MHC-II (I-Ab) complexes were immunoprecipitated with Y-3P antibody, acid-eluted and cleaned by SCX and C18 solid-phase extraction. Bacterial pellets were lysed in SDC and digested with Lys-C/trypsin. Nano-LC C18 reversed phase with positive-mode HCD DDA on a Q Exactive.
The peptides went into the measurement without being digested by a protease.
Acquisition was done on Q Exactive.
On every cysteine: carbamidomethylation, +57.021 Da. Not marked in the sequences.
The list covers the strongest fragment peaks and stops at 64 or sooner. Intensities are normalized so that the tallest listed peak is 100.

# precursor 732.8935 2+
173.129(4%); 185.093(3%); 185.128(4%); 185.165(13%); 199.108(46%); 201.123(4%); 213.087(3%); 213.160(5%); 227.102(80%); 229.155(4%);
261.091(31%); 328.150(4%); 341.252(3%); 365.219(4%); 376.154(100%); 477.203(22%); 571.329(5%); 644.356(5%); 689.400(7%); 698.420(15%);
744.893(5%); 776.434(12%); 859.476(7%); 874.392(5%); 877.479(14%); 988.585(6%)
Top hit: IVKYNASLVTPEM, 99%
Chemical formula: C66H109N15O20S; Protein match: Copper-transporting ATPase 1 (Atp7a, Q64430); Position in protein: 318-330; Residues the ladder does not order: I1-V2, Y4-A6, L8-V9, P11-M13
Interpreted peaks:
int. SL-CO: 173.129
a2: 185.165
int. TP: 199.108
int. SL: 201.123
b2: 213.160
int. PE: 227.102
y2-H2O: 261.091
int. TPE: 328.150
b3: 341.252
y3: 376.154
y4: 477.203
b6: 689.400
b7: 776.434
b9: 988.585